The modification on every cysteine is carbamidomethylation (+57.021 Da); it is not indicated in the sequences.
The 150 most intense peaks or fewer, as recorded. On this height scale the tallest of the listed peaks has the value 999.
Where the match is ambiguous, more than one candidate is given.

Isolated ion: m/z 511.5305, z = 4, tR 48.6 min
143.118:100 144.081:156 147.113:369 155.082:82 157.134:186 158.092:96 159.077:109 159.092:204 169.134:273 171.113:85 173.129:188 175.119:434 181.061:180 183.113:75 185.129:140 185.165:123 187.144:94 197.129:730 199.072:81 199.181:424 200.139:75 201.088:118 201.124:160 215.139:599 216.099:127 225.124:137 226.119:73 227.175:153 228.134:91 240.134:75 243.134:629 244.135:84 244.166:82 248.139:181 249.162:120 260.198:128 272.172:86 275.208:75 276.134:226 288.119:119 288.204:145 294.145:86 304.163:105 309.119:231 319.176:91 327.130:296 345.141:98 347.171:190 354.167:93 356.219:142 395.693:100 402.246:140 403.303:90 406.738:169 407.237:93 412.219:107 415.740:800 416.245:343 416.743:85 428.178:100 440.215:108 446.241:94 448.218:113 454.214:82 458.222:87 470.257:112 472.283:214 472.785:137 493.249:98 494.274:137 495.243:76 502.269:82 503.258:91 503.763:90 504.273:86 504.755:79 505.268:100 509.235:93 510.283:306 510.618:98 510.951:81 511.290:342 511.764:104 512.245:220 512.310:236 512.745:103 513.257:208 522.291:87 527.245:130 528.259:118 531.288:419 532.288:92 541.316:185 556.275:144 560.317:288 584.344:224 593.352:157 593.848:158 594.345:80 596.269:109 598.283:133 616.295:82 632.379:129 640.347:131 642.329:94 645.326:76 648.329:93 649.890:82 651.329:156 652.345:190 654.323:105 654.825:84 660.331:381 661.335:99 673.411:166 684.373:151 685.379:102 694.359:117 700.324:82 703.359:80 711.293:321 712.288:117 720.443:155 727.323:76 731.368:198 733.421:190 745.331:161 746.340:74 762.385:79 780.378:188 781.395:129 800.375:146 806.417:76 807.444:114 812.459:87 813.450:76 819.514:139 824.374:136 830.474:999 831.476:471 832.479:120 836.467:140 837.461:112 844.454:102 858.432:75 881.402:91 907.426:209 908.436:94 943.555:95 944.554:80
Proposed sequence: ESQISAEIELLPTNDKKK
Estimated probability: 99%
Elemental formula: C88H151N23O32
Precursor error: +1.6 ppm
Bonds covered: 12 of 17
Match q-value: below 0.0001
Identified fragments: 147.113 y1, 199.072 b2-H2O, 275.208 y2, 288.119 int. SAE, 327.130 b3-H2O, 345.141 b3, 356.219 int. IEL, 403.303 y3, 406.738 y7-H2O^2, 407.237 y7-H2O^2 13C, 415.740 y7^2, 416.245 y7^2 13C, 416.743 y7^2 13C2, 428.178 int. PTND, 440.215 b4-H2O, 458.222 b4, 472.283 y8^2, 472.785 y8^2 13C, 527.245 b5-H2O, 556.275 int. PTNDK, 584.344 y10-H2O^2, 593.352 y10^2, 593.848 y10^2 13C, 594.345 y10^2 13C2, 598.283 b6-H2O, 616.295 b6, 632.379 y5, 649.890 y11^2, 727.323 b7-H2O, 733.421 y6, 745.331 b7, 746.340 b7 13C, 812.459 y7-H2O, 813.450 y7-NH3, 830.474 y7, 831.476 y7 13C, 832.479 y7 13C2, 943.555 y8, 944.554 y8 13C

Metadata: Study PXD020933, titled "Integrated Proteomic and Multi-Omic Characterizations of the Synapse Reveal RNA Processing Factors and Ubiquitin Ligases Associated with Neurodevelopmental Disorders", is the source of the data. Species listed for the study: Homo sapiens and Mus musculus. Conditions of this sample: strain: hiPSC-derived induced neurons; material: induced neurons; time: 3 weeks; extract: postsynaptic density fraction. Digest: trypsin. Instrument and fragmentation method: Q Exactive, HCD.